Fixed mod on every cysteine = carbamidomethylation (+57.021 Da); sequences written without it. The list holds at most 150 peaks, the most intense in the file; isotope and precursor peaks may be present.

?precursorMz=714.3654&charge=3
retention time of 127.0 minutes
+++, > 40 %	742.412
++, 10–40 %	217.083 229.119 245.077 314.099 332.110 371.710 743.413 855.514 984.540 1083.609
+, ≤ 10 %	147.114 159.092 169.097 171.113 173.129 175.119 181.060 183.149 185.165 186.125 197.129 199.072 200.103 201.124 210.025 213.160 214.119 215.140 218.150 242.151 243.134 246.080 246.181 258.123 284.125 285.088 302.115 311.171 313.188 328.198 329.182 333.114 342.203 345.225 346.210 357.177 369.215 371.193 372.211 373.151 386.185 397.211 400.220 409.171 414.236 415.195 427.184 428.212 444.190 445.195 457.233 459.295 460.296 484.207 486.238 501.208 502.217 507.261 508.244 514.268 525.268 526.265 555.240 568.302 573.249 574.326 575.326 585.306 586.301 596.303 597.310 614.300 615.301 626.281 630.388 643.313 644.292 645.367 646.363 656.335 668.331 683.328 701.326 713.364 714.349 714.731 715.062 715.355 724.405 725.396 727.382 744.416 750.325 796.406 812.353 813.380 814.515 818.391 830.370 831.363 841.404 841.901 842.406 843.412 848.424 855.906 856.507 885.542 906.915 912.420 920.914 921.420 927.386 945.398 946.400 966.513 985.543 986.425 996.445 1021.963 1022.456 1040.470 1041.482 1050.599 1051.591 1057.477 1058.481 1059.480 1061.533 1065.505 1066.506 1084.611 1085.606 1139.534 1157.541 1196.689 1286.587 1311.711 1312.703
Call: DESLGAAWDIVEIPADLQAK
Chance of being right: 99%
Molecular formula: C95H149N23O33 | Calculated monoisotopic mass: 2140.0688 Da | Precursor error: +2.6 ppm | Cleavages seen: 15 of 19 | Order not fixed by the main ion series: D1-E2, L4-A6, P14-A15
Marked peaks: 147.114 y1; 159.092 imm. W; 169.097 PA internal; 171.113 LG internal; 185.165 IV-CO internal; 200.103 QA internal; 201.124 y2-NH3; 213.160 IV internal; 215.140 EI-CO internal; 217.083 a2; 218.150 y2; 229.119 DI internal; 242.151 LQ internal; 243.134 EI internal; 245.077 b2; 246.080 b2 13C; 258.123 AW internal; 284.125 PAD internal; 302.115 WD internal; 313.188 LQA internal; 314.099 b3-H2O; 328.198 y3-H2O; 329.182 y3-NH3; 332.110 b3; 333.114 b3 13C; 342.203 IVE internal; 346.210 y3; 357.177 DLQ internal; 371.710 y7^2; 372.211 y7^2 13C; 373.151 AWD internal; 386.185 GAAW internal; 397.211 IPAD internal; 427.184 b4-H2O; 444.190 AAWD internal; 457.233 DIVE internal; 459.295 y4; 460.296 y4 13C; 484.207 b5-H2O; 486.238 AWDI internal; 514.268 WDIV internal; 525.268 PADLQ internal; 555.240 b6-H2O; 573.249 b6; 574.326 y5; 575.326 y5 13C; 596.303 PADLQA internal; 597.310 PADLQA internal 13C; 626.281 b7-H2O; 644.292 b7; 724.405 y7-H2O; 742.412 y7; 743.413 y7 13C; 744.416 y7 13C2; 812.353 b8-H2O; 830.370 b8; 927.386 b9-H2O; 945.398 b9; 946.400 b9 13C; 984.540 y9; 985.543 y9 13C; 1040.470 b10-H2O; 1041.482 b10-H2O 13C; 1058.481 b10; 1059.480 b10 13C; 1083.609 y10; 1084.611 y10 13C; 1085.606 y10 13C2; 1139.534 b11-H2O; 1157.541 b11; 1196.689 y11; 1286.587 b12; 1311.711 y12; 1312.703 y12 13C

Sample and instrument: Proteolysis was carried out with trypsin. The data come from Q Exactive.